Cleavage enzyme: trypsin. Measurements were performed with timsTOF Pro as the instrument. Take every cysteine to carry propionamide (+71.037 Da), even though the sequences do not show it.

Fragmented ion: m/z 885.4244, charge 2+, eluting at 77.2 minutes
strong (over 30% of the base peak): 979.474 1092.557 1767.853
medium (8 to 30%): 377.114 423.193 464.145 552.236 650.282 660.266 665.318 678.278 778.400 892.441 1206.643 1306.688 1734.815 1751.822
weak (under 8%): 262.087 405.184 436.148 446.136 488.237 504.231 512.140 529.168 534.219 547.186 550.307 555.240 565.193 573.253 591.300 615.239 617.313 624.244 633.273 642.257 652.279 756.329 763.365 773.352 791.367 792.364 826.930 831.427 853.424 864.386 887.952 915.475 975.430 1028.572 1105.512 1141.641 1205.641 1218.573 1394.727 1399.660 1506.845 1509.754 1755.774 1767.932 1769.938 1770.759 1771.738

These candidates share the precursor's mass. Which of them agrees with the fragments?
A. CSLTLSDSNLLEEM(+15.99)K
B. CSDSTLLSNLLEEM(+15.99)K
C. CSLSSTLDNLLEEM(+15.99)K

B, that is, CSDSTLLSNLLEEM(+15.99)K.

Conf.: 0.99
Identified fragments: 262.087 -> b2+, 377.114 -> b3+, 405.184 -> y3-H2O+, 423.193 -> y3+, 436.148 -> a4+, 446.136 -> b4-H2O+, 464.145 -> b4+, 488.237 -> y4-CH4SO+, 534.219 -> y4-H2O+, 547.186 -> b5-H2O+, 552.236 -> y4+, 565.193 -> b5+, 650.282 -> a6+, 660.266 -> b6-H2O+, 665.318 -> y5+, 678.278 -> b6+, 763.365 -> a7+, 773.352 -> b7-H2O+, 778.400 -> y6+, 791.367 -> b7+, 853.424 -> prec-CH4SO++, 892.441 -> y7+, 915.475 -> y8-CH4SO+, 979.474 -> y8+, 1092.557 -> y9+, 1105.512 -> b10+, 1141.641 -> y10-CH4SO+, 1205.641 -> y10+, 1306.688 -> y11+